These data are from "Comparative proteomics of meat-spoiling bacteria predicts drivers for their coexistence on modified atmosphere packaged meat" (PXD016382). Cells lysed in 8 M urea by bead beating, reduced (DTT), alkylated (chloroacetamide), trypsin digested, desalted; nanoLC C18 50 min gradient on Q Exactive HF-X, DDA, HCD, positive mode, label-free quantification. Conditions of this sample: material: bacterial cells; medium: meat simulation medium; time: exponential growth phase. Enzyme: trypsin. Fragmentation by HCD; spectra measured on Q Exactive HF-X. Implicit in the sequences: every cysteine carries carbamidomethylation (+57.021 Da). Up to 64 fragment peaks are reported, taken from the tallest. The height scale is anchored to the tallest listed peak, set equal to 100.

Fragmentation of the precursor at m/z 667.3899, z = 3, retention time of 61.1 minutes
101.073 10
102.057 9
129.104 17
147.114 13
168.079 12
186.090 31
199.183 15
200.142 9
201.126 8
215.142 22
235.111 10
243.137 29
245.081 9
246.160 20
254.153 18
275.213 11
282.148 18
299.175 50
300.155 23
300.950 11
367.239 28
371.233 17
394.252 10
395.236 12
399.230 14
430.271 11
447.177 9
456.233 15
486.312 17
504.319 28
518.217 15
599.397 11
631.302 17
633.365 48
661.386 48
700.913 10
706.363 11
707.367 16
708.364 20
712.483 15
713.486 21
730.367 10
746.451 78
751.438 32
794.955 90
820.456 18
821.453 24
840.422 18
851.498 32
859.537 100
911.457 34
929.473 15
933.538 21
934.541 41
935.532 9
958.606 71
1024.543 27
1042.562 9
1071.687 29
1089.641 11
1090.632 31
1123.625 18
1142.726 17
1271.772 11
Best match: QGIISTEEALVLLESAAKK
Probability correct: 0.99
PTMs: none | Monoisotopic mass: 1999.1201 Da | Bonds covered: 15 of 18 | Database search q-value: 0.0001 | Residues the ladder does not order: Q1-G2, S15-A17
Fragment annotation: 101.073 a1 | 102.057 imm(E) | 129.104 y1-H2O | 147.114 y1 | 168.079 b2-H2O | 186.090 b2 | 200.142 int. AK | 201.126 int. IS | 215.142 int. LE-CO | 243.137 int. LE | 275.213 y2 | 282.148 b3-NH3 | 299.175 b3 | 371.233 int. GIIS | 394.252 b4-H2O | 395.236 b4-NH3 | 430.271 y8++ | 447.177 int. STEE | 486.312 y5-H2O | 504.319 y5 | 633.365 y6 | 661.386 precursor-H2O+++ | 700.913 y13++ | 746.451 y7 | 751.438 y14++ | 794.955 y15++ | 840.422 b8-H2O | 851.498 y16++ | 859.537 y8 | 911.457 b9-H2O | 929.473 b9 | 958.606 y9 | 1024.543 b10-H2O | 1042.562 b10 | 1071.687 y10 | 1123.625 b11-H2O | 1142.726 y11 | 1271.772 y12